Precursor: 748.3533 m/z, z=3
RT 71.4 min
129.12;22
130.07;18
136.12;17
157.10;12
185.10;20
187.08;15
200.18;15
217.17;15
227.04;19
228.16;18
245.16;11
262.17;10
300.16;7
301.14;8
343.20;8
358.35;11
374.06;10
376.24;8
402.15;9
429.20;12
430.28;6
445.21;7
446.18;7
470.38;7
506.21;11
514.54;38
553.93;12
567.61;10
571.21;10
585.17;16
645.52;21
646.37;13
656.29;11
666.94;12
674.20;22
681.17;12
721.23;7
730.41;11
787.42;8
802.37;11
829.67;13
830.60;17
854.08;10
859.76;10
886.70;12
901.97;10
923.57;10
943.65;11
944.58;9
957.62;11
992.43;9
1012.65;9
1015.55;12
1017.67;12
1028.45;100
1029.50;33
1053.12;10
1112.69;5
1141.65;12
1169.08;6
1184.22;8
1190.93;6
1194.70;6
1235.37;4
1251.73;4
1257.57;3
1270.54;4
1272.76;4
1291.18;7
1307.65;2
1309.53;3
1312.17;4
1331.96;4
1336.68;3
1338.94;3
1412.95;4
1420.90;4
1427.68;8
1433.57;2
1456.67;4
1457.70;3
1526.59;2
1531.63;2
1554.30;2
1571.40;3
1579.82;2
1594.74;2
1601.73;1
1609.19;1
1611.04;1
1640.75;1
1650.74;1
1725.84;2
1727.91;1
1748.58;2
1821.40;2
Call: (+42.01)-SEDGTAAIADEIPEQQNAVSR (0.98)
Modified residues: acetylation on the N-terminus
Precursor error: +1.4 ppm
Share of listed intensity explained: 35%
Backbone bonds with an ion: 8 of 20
Organism: Xenopus laevis
Residues the ladder does not order: S1-D3, G4-A6, A7-I8, A9-D10, P13-E14, Q15-V19, S20-R21
Peak annotations: 1028.45 [y9]; 514.54 [y9^2+]; 1029.50 [y9 13C]; 674.20 [b7 or y6]; 585.17 [b6-H2O]; 157.10 [y1-H2O]; 1141.65 [y10]; 802.37 [y7]; 656.29 [y6-H2O or b7-H2O]; 245.16 [y2-NH3]; 374.06 [b3]; 571.21 [y10^2+]; 262.17 [y2]; 343.20 [y3-H2O]; 787.42 [b8]; 721.23 [b14^2+]; 1270.54 [y11]; 1456.67 [y13]; 1457.70 [y13 13C]; 1640.75 [y15]

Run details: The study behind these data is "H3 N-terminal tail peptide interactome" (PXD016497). Sample origin: Xenopus laevis. Conditions of this sample: material: egg extract; extract: biotinylated H3.3 N-terminal tail peptide pull-down, streptavidin beads. Proteolysis was carried out with trypsin. Mass spectrometer Orbitrap Fusion, fragmentation HCD. Expect fragment mass errors of up to 0.5 m/z.